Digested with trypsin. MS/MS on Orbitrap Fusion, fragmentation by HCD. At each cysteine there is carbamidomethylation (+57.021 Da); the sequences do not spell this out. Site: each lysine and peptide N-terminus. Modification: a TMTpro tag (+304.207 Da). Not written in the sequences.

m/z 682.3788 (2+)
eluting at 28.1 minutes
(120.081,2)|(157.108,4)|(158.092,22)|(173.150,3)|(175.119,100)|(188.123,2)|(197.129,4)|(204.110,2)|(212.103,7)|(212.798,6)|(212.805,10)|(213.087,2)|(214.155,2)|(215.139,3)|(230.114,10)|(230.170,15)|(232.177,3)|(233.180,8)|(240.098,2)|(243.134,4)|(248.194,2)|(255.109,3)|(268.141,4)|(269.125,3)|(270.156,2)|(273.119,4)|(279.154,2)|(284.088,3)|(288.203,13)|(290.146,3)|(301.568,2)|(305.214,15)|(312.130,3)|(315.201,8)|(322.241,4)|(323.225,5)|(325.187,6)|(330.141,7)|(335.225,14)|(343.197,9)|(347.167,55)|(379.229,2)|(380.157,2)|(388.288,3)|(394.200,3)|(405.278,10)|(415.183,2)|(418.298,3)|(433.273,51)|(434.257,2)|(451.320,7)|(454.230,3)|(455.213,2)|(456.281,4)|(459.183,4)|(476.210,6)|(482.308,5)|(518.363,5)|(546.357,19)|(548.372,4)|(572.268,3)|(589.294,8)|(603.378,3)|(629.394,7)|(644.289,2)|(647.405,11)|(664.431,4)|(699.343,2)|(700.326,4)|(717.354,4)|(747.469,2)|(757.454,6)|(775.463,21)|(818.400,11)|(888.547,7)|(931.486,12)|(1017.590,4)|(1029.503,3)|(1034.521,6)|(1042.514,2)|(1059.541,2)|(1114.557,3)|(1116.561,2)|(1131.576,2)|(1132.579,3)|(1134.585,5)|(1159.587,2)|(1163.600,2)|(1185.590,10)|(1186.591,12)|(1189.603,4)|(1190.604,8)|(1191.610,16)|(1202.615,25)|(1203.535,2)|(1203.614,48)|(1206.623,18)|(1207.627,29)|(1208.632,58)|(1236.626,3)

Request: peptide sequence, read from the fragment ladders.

Converting the precursor at m/z 682.3788 (2+) to neutral mass gives 1362.743 Da.

For the y series, read from the C-terminus and start from water plus a proton (19.018):
y1 175.119: +156.101 = R
y2 290.146: +115.027 = D
y3 347.167: +57.021 = G
y4 476.210: +129.043 = E
y5 589.294: +113.084 = L/I
y6 717.354: +128.060 = Q
y7 818.400: +101.046 = T
y8 931.486: +113.086 = L/I
From the last y ion to the whole peptide (MH+): 432.26 = Q with the terminal +304.21

b series, read from the N-terminus, beginning at a proton (1.007):
b1 433.273: +432.266 = Q with the terminal +304.21
b2 546.357: +113.084 = L/I
b3 647.405: +101.048 = T
b4 775.463: +128.058 = Q
b5 888.547: +113.084 = L/I
b6 1017.590: +129.043 = E
Beyond the last b ion, up to the whole peptide (MH+, less water): 328.15 = a stretch that the mass alone does not identify

The match is the peptide QITQLEGDR. Its calculated mass is 1362.743 Da. The mass differences alone cannot distinguish L from I.

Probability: 0.99
Peaks accounted for: 157.108 is y1-18, 158.092 is y1-17, 175.119 is y1, 197.129 is int IT-18, 212.103 is int TQ-18, 215.139 is int IT, 230.114 is int TQ, 243.134 is int LE, 273.119 is y2-17, 290.146 is y2, 305.214 is tag ion, 325.187 is int ITQ-18, 330.141 is y3-17, 343.197 is int ITQ, 347.167 is y3, 405.278 is a1, 415.183 is int LEGD, 433.273 is b1, 456.281 is int ITQL, 459.183 is y4-17, 476.210 is y4, 518.363 is a2, 546.357 is b2, 572.268 is y5-17, 589.294 is y5, 629.394 is b3-18, 647.405 is b3, 699.343 is y6-18, 700.326 is y6-17, 717.354 is y6, 747.469 is a4, 757.454 is b4-18, 775.463 is b4, 818.400 is y7, 888.547 is b5, 931.486 is y8, 1017.590 is b6